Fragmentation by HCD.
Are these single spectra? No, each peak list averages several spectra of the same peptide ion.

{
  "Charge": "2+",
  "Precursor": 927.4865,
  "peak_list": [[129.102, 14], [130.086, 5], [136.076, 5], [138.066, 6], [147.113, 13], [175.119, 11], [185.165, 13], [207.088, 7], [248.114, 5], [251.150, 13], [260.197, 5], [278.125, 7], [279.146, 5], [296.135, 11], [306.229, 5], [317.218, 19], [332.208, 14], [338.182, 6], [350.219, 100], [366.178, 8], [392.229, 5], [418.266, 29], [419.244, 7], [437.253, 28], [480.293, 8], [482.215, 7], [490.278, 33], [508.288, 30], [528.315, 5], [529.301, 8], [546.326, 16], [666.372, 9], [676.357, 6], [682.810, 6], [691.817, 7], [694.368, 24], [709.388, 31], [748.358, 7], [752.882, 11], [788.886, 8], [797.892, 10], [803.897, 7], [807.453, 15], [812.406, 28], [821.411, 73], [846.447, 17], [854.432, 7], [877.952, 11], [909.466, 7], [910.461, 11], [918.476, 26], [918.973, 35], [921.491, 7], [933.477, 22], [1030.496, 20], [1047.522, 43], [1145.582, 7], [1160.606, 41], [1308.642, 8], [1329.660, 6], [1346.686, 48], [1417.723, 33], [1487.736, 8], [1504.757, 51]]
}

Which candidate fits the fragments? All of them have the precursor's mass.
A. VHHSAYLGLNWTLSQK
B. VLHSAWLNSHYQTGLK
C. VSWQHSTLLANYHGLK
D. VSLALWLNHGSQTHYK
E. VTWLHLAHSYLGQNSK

Answer: B (VLHSAWLNSHYQTGLK). b and y ions matched: 3 for A, 26 for B, 6 for C, 4 for D and 3 for E.

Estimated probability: 99%
Annotated peaks: 129.102 is y1-H2O, 130.086 is y1-NH3, 136.076 is imm Y, 147.113 is y1, 185.165 is a2, 251.150 is int(LH), 260.197 is y2, 278.125 is int(HSA-H2O), 296.135 is int(HSA), 317.218 is y3, 332.208 is b3-H2O, 338.182 is int(LHS), 350.219 is b3, 418.266 is y4, 419.244 is b4-H2O, 437.253 is b4, 480.293 is a5, 482.215 is int(HSAW), 490.278 is b5-H2O, 508.288 is b5, 528.315 is y5-H2O, 529.301 is y5-NH3, 546.326 is y5, 666.372 is a6, 676.357 is b6-H2O, 694.368 is b6, 709.388 is y6, 752.882 is y13 2+, 788.886 is b14-H2O 2+, 797.892 is b14 2+, 807.453 is b7, 812.406 is y14-H2O 2+, 821.411 is y14 2+, 846.447 is y7, 854.432 is b15 2+, 877.952 is y15 2+, 918.476 is p-H2O 2+, 918.973 is p-NH3 2+, 921.491 is b8, 933.477 is y8, 1030.496 is y9-NH3, 1047.522 is y9, 1145.582 is b10, 1160.606 is y10, 1308.642 is b11, 1329.660 is y11-NH3, 1346.686 is y11, 1417.723 is y12, 1487.736 is y13-NH3, 1504.757 is y13